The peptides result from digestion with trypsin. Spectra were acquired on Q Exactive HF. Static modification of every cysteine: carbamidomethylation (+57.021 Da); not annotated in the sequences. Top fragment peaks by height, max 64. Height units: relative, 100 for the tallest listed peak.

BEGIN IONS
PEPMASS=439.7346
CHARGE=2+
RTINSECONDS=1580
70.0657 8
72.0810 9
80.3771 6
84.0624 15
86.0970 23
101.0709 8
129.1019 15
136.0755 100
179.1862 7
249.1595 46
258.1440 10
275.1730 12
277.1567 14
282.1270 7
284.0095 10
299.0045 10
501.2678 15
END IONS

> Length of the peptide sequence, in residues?
It contains 7 residues.

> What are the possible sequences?
- YLTPEQK 0.95

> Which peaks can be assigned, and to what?
70.0657 = immonium P, 86.0970 = immonium L/I, 101.0709 = immonium Q, 129.1019 = y1-H2O, 136.0755 = immonium Y, 249.1595 = a2, 258.1440 = y2-NH3, 275.1730 = y2, 277.1567 = b2, 501.2678 = y4

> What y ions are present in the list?
y2 and y4.

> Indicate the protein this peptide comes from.
Formate acetyltransferase (pflB, A0A0H2ZQE4, Streptococcus pneumoniae), residues 746 to 752.